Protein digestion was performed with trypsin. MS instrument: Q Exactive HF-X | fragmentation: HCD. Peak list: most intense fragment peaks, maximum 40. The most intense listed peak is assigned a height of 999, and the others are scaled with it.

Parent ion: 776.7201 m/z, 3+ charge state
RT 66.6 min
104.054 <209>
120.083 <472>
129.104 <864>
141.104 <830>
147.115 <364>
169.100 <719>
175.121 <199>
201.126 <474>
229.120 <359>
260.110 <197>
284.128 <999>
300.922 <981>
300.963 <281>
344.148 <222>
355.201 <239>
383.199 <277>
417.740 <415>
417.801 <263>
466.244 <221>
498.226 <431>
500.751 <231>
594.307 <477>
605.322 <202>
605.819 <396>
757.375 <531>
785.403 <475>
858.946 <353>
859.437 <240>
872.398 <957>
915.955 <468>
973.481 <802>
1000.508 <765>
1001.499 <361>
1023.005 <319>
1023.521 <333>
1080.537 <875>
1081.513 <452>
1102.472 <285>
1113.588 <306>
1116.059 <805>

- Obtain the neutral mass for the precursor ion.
  The expression (m/z − 1.00728) × 3 evaluates to 2327.138 Da.

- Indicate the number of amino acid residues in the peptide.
  It contains 21 residues.

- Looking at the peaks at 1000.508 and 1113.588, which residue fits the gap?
  Gap of 113.080 observed, consistent with residue mass 113.084 for leucine or isoleucine (L/I).

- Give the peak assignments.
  [(175.121, "y(1) +R"), (466.244, "y(4) +YAG"), (594.307, "y(6) +GA"), (757.375, "y(7) +Y"), (872.398, "y(8) +D"), (1000.508, "y(9) +K"), (500.751, "y(9)(2+)"), (1113.588, "y(10) +I"), (785.403, "y(14)(2+)"), (858.946, "y(15)(2+) +F"), (915.955, "y(16)(2+) +N"), (973.481, "y(17)(2+) +D"), (1023.005, "y(18)(2+) +V"), (1080.537, "y(19)(2+) +D"), (1116.059, "y(20)(2+) +A"), (169.100, "b(2) +PA"), (284.128, "b(3) +D"), (383.199, "b(4) +V"), (498.226, "b(5) +D"), (1102.472, "b(10)"), (605.322, "y(11)-NH3(2+)"), (141.104, "a(2)"), (355.201, "a(4)"), (201.126, "int LD-CO"), (229.120, "int LD"), (344.148, "int LDD"), (120.083, "imm(F)")]

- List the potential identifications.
  * PADVDNFLDDIIKDYGAYAGR: 99%